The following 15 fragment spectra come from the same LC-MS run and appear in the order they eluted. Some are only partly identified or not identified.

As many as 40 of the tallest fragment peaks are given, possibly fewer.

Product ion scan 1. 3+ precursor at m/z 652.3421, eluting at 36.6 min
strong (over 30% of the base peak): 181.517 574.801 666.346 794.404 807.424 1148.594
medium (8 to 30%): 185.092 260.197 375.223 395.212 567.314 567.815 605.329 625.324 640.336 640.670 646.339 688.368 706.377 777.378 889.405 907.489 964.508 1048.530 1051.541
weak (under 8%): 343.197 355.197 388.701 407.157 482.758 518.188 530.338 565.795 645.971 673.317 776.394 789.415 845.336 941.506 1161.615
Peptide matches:
1. VKDYVTTPSGLQYQDIK: 99%
Mods: none
From protein: peptidylprolyl isomerase (CHLRE_12g534700v5, A0A2K3D521)
Fragment annotation: 260.197 [y2]; 375.223 [y3]; 666.346 [y5]; 794.404 [y6]; 907.489 [y7]; 964.508 [y8]; 482.758 [y8²⁺]; 1051.541 [y9]; 1148.594 [y10]; 574.801 [y10²⁺]; 625.324 [y11²⁺]; 343.197 [b3]; 605.329 [b5]; 706.377 [b6]; 807.424 [b7]; 1048.530 [b10]; 1161.615 [b11]; 776.394 [y6-H2O]; 777.378 [y6-NH3]; 388.701 [y6-H2O²⁺]; 565.795 [y10-H2O²⁺]; 688.368 [b6-H2O]; 789.415 [b7-H2O]; 395.212 [b7-H2O²⁺]; 646.339 [precursor-H2O³⁺]; 185.092 [int(PS)]; 355.197 [int(PSGL)]; 407.157 [int(YQD)]

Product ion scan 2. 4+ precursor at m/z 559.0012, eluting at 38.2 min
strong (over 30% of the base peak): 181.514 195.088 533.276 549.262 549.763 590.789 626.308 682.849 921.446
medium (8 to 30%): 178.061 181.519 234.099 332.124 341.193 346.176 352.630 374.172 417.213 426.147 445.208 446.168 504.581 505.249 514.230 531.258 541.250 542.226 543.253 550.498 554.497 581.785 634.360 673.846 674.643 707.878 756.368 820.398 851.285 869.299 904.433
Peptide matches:
1. FGDEGSEM[Oxidation]LADIRPNEDHGK: 90%
Mods: oxidation on M8
Fragment annotation: 341.193 [y3]; 533.276 [y9²⁺]; 590.789 [y10²⁺]; 626.308 [y11²⁺]; 682.849 [y12²⁺]; 756.368 [y13²⁺]; 504.581 [y13³⁺]; 869.299 [b8]; 581.785 [y10-H2O²⁺]; 673.846 [y12-H2O²⁺]; 851.285 [b8-H2O]; 554.497 [precursor-H2O⁴⁺]

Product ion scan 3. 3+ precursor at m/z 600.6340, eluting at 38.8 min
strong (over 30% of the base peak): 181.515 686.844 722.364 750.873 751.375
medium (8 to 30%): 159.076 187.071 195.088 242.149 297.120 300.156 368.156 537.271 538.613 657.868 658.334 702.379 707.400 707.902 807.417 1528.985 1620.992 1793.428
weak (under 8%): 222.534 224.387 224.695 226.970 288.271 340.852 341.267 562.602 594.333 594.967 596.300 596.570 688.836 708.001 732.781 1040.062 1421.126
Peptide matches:
1. GELGAGLEEARAEAEAAR: 90%
Mods: none
From protein: Uncharacterized protein (CHLRE_18g749797v5, A0A2K3CNK3)
Fragment annotation: 537.271 [y10²⁺]; 658.334 [y12²⁺]; 686.844 [y13²⁺]; 722.364 [y14²⁺]; 750.873 [y15²⁺]; 807.417 [y16²⁺]; 538.613 [y16³⁺]; 187.071 [b2]; 300.156 [b3]; 159.076 [a2]; 242.149 [int(LGA)]; 751.375 [y15²⁺ isotope]

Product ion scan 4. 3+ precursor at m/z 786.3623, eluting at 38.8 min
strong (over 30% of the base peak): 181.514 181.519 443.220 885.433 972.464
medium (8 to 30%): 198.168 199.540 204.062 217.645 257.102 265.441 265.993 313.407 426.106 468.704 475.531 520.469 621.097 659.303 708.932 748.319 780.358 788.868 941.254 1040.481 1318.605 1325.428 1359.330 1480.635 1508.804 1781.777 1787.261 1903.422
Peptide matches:
1. SPHSTGPAFASPTM[Oxidation]SPGAGGGWGAR: 60%
2. something unlisted: 40%
Fragment annotation: 885.433 [y10]; 443.220 [y10²⁺]; 972.464 [y11]; 659.303 [y14²⁺]; 1040.481 [b11]; 780.358 [precursor-H2O³⁺]

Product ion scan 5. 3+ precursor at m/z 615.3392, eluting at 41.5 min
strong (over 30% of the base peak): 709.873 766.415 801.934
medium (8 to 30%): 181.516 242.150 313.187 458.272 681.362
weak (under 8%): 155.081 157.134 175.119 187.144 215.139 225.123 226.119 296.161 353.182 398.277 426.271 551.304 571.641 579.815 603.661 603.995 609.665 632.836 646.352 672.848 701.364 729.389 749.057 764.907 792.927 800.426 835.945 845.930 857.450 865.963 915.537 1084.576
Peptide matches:
1. LQALGPYADLRPSTVSR: 99%
Mods: none
From protein: MYND-type domain-containing protein (CHLRE_06g298600v5, A0A2K3DQT1)
Fragment annotation: 175.119 [y1]; 646.352 [y6]; 915.537 [y8]; 458.272 [y8²⁺]; 551.304 [y10²⁺]; 632.836 [y11²⁺]; 681.362 [y12²⁺]; 709.873 [y13²⁺]; 766.415 [y14²⁺]; 801.934 [y15²⁺]; 865.963 [y16²⁺]; 242.150 [b2]; 313.187 [b3]; 426.271 [b4]; 1084.576 [y10-NH3]; 672.848 [y12-NH3²⁺]; 701.364 [y13-NH3²⁺]; 792.927 [y15-H2O²⁺]; 857.450 [y16-NH3²⁺]; 225.123 [b2-NH3]; 296.161 [b3-NH3]; 398.277 [a4]; 609.665 [precursor-NH3³⁺]; 155.081 [int(GP)]

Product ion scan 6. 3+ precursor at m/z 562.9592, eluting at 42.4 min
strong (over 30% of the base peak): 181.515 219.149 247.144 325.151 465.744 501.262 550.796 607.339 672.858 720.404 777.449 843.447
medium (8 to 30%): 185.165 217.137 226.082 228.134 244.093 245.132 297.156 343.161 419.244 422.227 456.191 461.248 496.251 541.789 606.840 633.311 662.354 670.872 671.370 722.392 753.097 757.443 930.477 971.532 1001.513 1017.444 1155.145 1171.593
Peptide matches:
1. ENVMLVASPLHTGYR: 99%
Mods: none
From protein: Uncharacterized protein (CHLRE_12g486650v5, A0A2K3D2F4)
Fragment annotation: 496.251 [y4]; 633.311 [y5]; 843.447 [y7]; 422.227 [y7²⁺]; 930.477 [y8]; 465.744 [y8²⁺]; 1001.513 [y9]; 501.262 [y9²⁺]; 550.796 [y10²⁺]; 607.339 [y11²⁺]; 672.858 [y12²⁺]; 722.392 [y13²⁺]; 244.093 [b2]; 343.161 [b3]; 541.789 [y10-H2O²⁺]; 226.082 [b2-H2O]; 325.151 [b3-H2O]; 456.191 [b4-H2O]; 217.137 [int(ML-CO)]; 245.132 [int(ML)]

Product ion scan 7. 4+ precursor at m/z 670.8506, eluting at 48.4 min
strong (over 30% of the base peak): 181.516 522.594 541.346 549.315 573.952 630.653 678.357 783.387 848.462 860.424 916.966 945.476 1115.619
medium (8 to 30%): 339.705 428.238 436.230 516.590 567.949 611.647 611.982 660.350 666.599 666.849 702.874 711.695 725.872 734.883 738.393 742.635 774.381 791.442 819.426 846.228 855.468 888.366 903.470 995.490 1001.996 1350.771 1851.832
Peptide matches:
1. RVTIAHSDDARIDDPGLGIEINFR: 90%
Mods: none
From protein: Fibrocystin-L (CHLRE_07g340450v5, A0A2K3DKH4)
Fragment annotation: 436.230 [y3]; 549.315 [y4]; 678.357 [y5]; 791.442 [y6]; 848.462 [y7]; 1115.619 [y10]; 1001.996 [y18²⁺]; 541.346 [b5]; 339.705 [b6²⁺]; 995.490 [b9]; 725.872 [b13²⁺]; 783.387 [b14²⁺]; 522.594 [b14³⁺]; 860.424 [b16²⁺]; 573.952 [b16³⁺]; 916.966 [b17²⁺]; 611.647 [b17³⁺]; 945.476 [b18²⁺]; 630.653 [b18³⁺]; 660.350 [y5-H2O]; 774.381 [b14-H2O²⁺]; 666.599 [precursor-NH3⁴⁺]; 611.982 [b17³⁺ isotope]; 666.849 [precursor-NH3⁴⁺ isotope]

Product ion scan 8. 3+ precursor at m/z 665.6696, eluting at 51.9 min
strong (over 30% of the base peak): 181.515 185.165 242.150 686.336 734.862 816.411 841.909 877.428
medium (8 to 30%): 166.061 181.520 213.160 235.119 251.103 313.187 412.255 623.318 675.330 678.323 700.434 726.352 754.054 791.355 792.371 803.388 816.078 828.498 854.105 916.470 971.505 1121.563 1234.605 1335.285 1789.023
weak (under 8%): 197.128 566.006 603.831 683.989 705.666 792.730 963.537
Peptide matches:
1. AGLAVDPHNGFLQEELER: 99%
Mods: none
From protein: MYND-type domain-containing protein (CHLRE_03g151100v5, A0A2K3DVP9)
Fragment annotation: 675.330 [y5]; 803.388 [y6]; 916.470 [y7]; 1234.605 [y10]; 686.336 [y11²⁺]; 734.862 [y12²⁺]; 792.371 [y13²⁺]; 841.909 [y14²⁺]; 877.428 [y15²⁺]; 242.150 [b3]; 313.187 [b4]; 412.255 [b5]; 726.352 [y12-NH3²⁺]; 235.119 [int(PH)]

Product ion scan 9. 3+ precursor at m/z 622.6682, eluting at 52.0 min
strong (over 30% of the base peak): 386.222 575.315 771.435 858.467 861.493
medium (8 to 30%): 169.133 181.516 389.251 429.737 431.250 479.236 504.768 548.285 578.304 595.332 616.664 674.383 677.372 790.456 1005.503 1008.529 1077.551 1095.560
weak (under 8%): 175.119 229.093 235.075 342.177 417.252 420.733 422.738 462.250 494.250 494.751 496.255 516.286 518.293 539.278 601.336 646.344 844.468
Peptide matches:
1. NNLHVVLAM[Oxidation]SPVGETLR: 99%
Mods: oxidation on M9
Fragment annotation: 175.119 [y1]; 389.251 [y3]; 518.293 [y4]; 575.315 [y5]; 674.383 [y6]; 771.435 [y7]; 386.222 [y7²⁺]; 858.467 [y8]; 429.737 [y8²⁺]; 1005.503 [y9]; 229.093 [b2]; 342.177 [b3]; 479.236 [b4]; 578.304 [b5]; 677.372 [b6]; 790.456 [b7]; 861.493 [b8]; 431.250 [b8²⁺]; 1008.529 [b9]; 504.768 [b9²⁺]; 1095.560 [b10]; 548.285 [b10²⁺]; 646.344 [b12²⁺]; 420.733 [y8-H2O²⁺]; 494.250 [y9-H2O²⁺]; 844.468 [b8-NH3]; 422.738 [b8-NH3²⁺]; 496.255 [b9-NH3²⁺]; 1077.551 [b10-H2O]; 539.278 [b10-H2O²⁺]; 601.336 [precursor-CH4SO³⁺]; 616.664 [precursor-H2O³⁺]; 235.075 [int(M[Oxidation]S)]

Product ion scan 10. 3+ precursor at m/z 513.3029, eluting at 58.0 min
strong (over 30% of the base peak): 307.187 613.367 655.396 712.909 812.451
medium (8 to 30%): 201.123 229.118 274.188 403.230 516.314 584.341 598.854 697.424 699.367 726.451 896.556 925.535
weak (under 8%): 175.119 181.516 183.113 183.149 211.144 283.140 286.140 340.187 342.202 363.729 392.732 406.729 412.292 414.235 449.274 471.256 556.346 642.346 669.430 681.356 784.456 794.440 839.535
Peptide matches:
1. IDLGDKGLLPLEVR: 99%
Mods: none
From protein: Uncharacterized protein (CHLRE_03g166050v5, A8IFC8)
Fragment annotation: 175.119 [y1]; 274.188 [y2]; 403.230 [y3]; 516.314 [y4]; 613.367 [y5]; 307.187 [y5²⁺]; 726.451 [y6]; 363.729 [y6²⁺]; 839.535 [y7]; 896.556 [y8]; 598.854 [y11²⁺]; 655.396 [y12²⁺]; 712.909 [y13²⁺]; 229.118 [b2]; 342.202 [b3]; 642.346 [b6]; 699.367 [b7]; 812.451 [b8]; 406.729 [b8²⁺]; 925.535 [b9]; 681.356 [b7-H2O]; 794.440 [b8-H2O]; 201.123 [a2]; 784.456 [a8]; 183.149 [int(LP-CO)]; 211.144 [int(LP)]; 286.140 [int(DLG)]; 340.187 [int(PLE)]; 412.292 [int(KGLL)]; 414.235 [int(LGDK)]

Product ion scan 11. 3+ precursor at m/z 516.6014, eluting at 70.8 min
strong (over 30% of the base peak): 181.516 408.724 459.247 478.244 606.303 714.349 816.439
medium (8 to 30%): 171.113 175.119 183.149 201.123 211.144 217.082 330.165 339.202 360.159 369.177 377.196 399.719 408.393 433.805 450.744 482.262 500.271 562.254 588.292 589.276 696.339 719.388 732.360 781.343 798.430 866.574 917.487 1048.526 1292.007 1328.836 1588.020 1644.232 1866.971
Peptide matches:
1. GLTDIMTPLQTAMR: 99%
Mods: none
From protein: VWFA domain-containing protein (CHLRE_08g364300v5, A0A2K3DGS4)
Fragment annotation: 175.119 [y1]; 377.196 [y3]; 478.244 [y4]; 606.303 [y5]; 719.388 [y6]; 816.439 [y7]; 408.724 [y7²⁺]; 917.487 [y8]; 459.247 [y8²⁺]; 1048.526 [y9]; 171.113 [b2]; 500.271 [b5]; 732.360 [b7]; 588.292 [y5-H2O]; 589.276 [y5-NH3]; 798.430 [y7-H2O]; 399.719 [y7-H2O²⁺]; 369.177 [b4-H2O]; 482.262 [b5-H2O]; 714.349 [b7-H2O]; 183.149 [int(PL-CO)]; 211.144 [int(PL)]; 217.082 [int(TD)]; 330.165 [int(LTD)]; 339.202 [int(PLQ)]; 360.159 [int(DIM)]

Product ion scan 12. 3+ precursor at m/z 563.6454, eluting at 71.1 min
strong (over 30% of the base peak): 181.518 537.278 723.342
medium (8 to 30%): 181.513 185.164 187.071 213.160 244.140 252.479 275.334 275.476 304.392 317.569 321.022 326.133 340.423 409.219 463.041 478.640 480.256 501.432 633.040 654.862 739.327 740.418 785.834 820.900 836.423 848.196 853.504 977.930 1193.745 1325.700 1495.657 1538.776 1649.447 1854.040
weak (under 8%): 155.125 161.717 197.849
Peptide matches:
1. LVLVEGELLGEGAFSR: 90%
Mods: none
From protein: cGMP-dependent protein kinase (CHLRE_12g493250v5, A8JDQ7)
Fragment annotation: 409.219 [y3]; 480.256 [y4]; 537.278 [y5]; 723.342 [y7]; 836.423 [y8]; 213.160 [b2]; 740.418 [b7]; 853.504 [b8]; 244.140 [y2-H2O]; 185.164 [a2]; 187.071 [int(EG)]

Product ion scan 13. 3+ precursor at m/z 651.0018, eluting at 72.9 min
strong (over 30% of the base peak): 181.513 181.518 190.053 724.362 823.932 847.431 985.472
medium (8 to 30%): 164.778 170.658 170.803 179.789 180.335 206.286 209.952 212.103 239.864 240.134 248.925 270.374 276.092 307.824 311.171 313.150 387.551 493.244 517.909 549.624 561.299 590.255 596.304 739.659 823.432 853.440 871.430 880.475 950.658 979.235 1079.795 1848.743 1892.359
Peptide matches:
1. GTVPNVDGIINFYNTAAGK: 90%
Mods: none
From protein: Uncharacterized protein (CHLRE_12g510150v5, A0A2K3D2L8)
Fragment annotation: 561.299 [y6]; 724.362 [y7]; 871.430 [y8]; 985.472 [y9]; 493.244 [y9²⁺]; 847.431 [y16²⁺]; 853.440 [b9]; 240.134 [b3-H2O]; 311.171 [int(VPN)]; 596.304 [int(PNVDGI)]

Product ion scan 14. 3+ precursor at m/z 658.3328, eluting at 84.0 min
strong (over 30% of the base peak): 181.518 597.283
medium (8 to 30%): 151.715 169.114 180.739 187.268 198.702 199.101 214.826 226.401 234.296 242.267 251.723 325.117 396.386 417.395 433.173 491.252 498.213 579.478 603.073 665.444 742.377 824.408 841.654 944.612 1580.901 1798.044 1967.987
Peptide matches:
1. TFLEIGPYDLNIVC[Carbamidomethyl]YR: 90%
Mods: carbamidomethylation on C14
From protein: EndoU domain-containing protein (CHLRE_14g631900v5, A8IUR4)
Fragment annotation: 498.213 [y3]; 597.283 [y4]; 824.408 [y6]; 491.252 [b4]

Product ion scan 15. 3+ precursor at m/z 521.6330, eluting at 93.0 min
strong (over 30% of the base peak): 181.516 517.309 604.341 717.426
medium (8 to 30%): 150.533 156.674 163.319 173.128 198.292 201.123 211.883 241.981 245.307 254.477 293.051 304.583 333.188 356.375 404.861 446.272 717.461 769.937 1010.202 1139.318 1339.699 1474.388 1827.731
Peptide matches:
1. SLFTLGQVLSALSAR: 90%
Mods: none
From protein: Kinesin motor domain-containing protein (CHLRE_10g424300v5, A0A2K3D9E0)
Fragment annotation: 333.188 [y3]; 446.272 [y4]; 517.309 [y5]; 604.341 [y6]; 717.426 [y7]; 201.123 [b2]; 173.128 [a2]

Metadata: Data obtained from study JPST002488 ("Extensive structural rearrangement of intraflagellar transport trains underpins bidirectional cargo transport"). Organism(s): Chlamydomonas reinhardtii. Recorded for this sample: strain: CC-4422 (dhc1b-3, mt+); genotype: dhc1b-3 temperature-sensitive dynein-2 heavy chain mutant; material: cilia; treatment: 34 °C for 10 hours, in situ DSSO cross-linking; medium: Tris-acetate-phosphate (TAP); extract: DSSO cross-linked peptides, size exclusion chromatography fraction; fraction: SEC C4. The peptides result from digestion with trypsin. Instrument for these spectra: Orbitrap Eclipse.